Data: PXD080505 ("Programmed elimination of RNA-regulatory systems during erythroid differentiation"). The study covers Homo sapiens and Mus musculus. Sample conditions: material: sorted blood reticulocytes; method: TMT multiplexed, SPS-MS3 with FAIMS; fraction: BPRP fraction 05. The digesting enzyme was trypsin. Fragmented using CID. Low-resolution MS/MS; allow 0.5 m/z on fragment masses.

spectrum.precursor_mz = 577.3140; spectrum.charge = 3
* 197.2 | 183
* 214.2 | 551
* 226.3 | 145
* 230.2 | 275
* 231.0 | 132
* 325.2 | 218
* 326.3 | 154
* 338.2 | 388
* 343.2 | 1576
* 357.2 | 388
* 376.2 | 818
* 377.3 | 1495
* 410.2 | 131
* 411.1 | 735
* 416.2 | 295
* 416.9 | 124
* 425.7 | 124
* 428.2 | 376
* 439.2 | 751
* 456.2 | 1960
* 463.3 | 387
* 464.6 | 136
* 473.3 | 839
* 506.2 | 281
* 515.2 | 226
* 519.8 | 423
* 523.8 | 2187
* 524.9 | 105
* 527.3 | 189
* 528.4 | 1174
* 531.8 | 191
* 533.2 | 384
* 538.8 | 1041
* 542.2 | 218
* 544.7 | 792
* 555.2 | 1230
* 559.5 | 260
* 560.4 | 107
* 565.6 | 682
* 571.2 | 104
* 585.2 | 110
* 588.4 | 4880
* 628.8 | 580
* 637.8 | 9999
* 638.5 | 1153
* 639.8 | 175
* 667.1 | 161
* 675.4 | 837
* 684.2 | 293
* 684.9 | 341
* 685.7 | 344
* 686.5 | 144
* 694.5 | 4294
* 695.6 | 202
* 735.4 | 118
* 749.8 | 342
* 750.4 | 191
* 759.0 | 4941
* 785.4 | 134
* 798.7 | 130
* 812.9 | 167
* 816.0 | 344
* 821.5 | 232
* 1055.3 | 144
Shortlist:
- VNEIVETNRPDSK(+229.16) - very strong
Mods: a TMT 6/10/11-plex tag on K13; Elemental formula: C70[13C]4H125N20[15N]O26; Calculated monoisotopic mass: 1728.9209 Da; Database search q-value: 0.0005; Precursor neutral mass: 1728.920 Da
Peak assignments:
* 197.2 | 183 unassigned
* 214.2 | 551 b(2)
* 226.3 | 145 unassigned
* 230.2 | 275 unassigned
* 231.0 | 132 unassigned
* 325.2 | 218 b(3)-H2O
* 326.3 | 154 unassigned
* 338.2 | 388 y(4)++
* 343.2 | 1576 b(3)
* 357.2 | 388 unassigned
* 376.2 | 818 y(1)
* 377.3 | 1495 unassigned
* 410.2 | 131 unassigned
* 411.1 | 735 unassigned
* 416.2 | 295 y(5)++
* 416.9 | 124 unassigned
* 425.7 | 124 unassigned
* 428.2 | 376 a(4)
* 439.2 | 751 b(4)-NH3
* 456.2 | 1960 b(4)
* 463.3 | 387 y(2)
* 464.6 | 136 unassigned
* 473.3 | 839 y(6)++
* 506.2 | 281 unassigned
* 515.2 | 226 unassigned
* 519.8 | 423 unassigned
* 523.8 | 2187 y(7)++
* 524.9 | 105 unassigned
* 527.3 | 189 unassigned
* 528.4 | 1174 b(9)++
* 531.8 | 191 unassigned
* 533.2 | 384 unassigned
* 538.8 | 1041 unassigned
* 542.2 | 218 unassigned
* 544.7 | 792 unassigned
* 555.2 | 1230 b(5)
* 559.5 | 260 unassigned
* 560.4 | 107 unassigned
* 565.6 | 682 unassigned
* 571.2 | 104 unassigned
* 585.2 | 110 unassigned
* 588.4 | 4880 y(8)++
* 628.8 | 580 unassigned
* 637.8 | 9999 y(9)++
* 638.5 | 1153 unassigned
* 639.8 | 175 unassigned
* 667.1 | 161 unassigned
* 675.4 | 837 y(4)
* 684.2 | 293 b(6)
* 684.9 | 341 unassigned
* 685.7 | 344 unassigned
* 686.5 | 144 unassigned
* 694.5 | 4294 y(10)++
* 695.6 | 202 unassigned
* 735.4 | 118 unassigned
* 749.8 | 342 unassigned
* 750.4 | 191 unassigned
* 759.0 | 4941 y(11)++
* 785.4 | 134 unassigned
* 798.7 | 130 unassigned
* 812.9 | 167 unassigned
* 816.0 | 344 y(12)++
* 821.5 | 232 unassigned
* 1055.3 | 144 unassigned